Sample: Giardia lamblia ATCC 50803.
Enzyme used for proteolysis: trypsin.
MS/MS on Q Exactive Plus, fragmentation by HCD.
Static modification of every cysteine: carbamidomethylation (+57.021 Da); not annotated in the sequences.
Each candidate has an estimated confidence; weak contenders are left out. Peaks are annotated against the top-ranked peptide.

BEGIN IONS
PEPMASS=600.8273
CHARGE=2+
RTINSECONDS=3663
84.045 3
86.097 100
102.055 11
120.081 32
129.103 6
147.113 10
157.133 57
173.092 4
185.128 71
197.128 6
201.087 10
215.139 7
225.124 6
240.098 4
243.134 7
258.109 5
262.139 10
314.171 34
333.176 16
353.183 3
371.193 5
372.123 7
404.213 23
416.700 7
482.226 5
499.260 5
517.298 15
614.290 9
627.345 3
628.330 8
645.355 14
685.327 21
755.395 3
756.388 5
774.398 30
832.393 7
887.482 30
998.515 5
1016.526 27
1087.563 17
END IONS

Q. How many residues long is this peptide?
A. A total of 11 residues.

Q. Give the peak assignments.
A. 84.045 is imm. E-H2O | 86.097 is imm. L/I | 102.055 is imm. E | 129.103 is y1-H2O | 147.113 is y1 | 157.133 is a2 | 173.092 is internal AE-CO | 185.128 is b2 | 201.087 is internal AE | 215.139 is internal EL-CO | 225.124 is internal EL-H2O | 240.098 is internal EQ-H2O | 243.134 is internal EL | 258.109 is internal EQ | 262.139 is y2 | 314.171 is b3 | 333.176 is y3 | 353.183 is internal LEQ-H2O | 371.193 is internal LEQ | 404.213 is y4 | 517.298 is y5 | 627.345 is y6-H2O | 628.330 is y6-NH3 | 645.355 is y6 | 756.388 is y7-H2O | 774.398 is y7 | 887.482 is y8 | 998.515 is y9-H2O | 1016.526 is y9 | 1087.563 is y10

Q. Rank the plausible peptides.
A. LAELEQLAADK
Confidence in the match: near certain
Also possible: none in contention

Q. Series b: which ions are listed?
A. b2 and b3.